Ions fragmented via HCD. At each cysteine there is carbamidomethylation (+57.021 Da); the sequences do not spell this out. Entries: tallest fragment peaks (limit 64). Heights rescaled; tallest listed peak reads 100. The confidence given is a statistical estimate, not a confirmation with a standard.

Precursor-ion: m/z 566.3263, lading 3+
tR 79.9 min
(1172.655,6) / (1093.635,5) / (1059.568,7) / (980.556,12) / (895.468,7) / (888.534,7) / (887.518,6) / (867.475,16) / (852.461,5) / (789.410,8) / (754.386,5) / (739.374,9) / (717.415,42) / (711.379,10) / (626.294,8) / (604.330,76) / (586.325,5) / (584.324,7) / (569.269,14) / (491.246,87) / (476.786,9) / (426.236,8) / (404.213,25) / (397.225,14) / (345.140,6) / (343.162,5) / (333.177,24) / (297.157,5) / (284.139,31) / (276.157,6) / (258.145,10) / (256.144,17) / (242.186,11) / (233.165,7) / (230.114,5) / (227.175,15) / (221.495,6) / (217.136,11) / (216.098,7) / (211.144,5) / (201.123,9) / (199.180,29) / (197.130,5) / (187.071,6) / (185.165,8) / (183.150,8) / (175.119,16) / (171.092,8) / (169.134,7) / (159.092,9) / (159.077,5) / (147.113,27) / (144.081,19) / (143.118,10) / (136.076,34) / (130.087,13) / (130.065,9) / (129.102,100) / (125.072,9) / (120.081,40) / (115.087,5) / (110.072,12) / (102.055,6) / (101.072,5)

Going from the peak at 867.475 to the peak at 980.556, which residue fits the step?
With a residue mass of 113.084, leucine or isoleucine (L/I) matches the gap of 113.081.

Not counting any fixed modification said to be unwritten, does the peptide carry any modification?
No modification to report.

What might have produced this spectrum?
LKPWLGDGLLLSAGEK
How sure: 99%

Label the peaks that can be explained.
147.11 (y1), 276.16 (y2), 333.18 (y3), 404.21 (y4), 491.25 (y5), 604.33 (y6), 717.42 (y7), 887.52 (y9), 1059.57 (y11), 1172.66 (y12), 242.19 (b2), 867.48 (b8), 980.56 (b9), 1093.64 (b10), 129.10 (y1-H2O), 130.09 (y1-NH3), 258.15 (y2-H2O), 586.33 (y6-H2O), 216.10 (internal SAG), 343.16 (internal LGDG), 345.14 (internal SAGE), 397.23 (internal PWL), 569.27 (internal PWLGD), 626.29 (internal PWLGDG), 102.06 (immonium E), 159.09 (immonium W)

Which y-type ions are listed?
y1, y2, y3, y4, y5, y6, y7, y9, y11 and y12.

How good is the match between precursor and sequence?
A theoretical m/z of 566.3259 puts the error at +0.7 ppm.

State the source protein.
Cytochrome P450 4F3 (CYP4F3, Q08477), residues 128 to 143.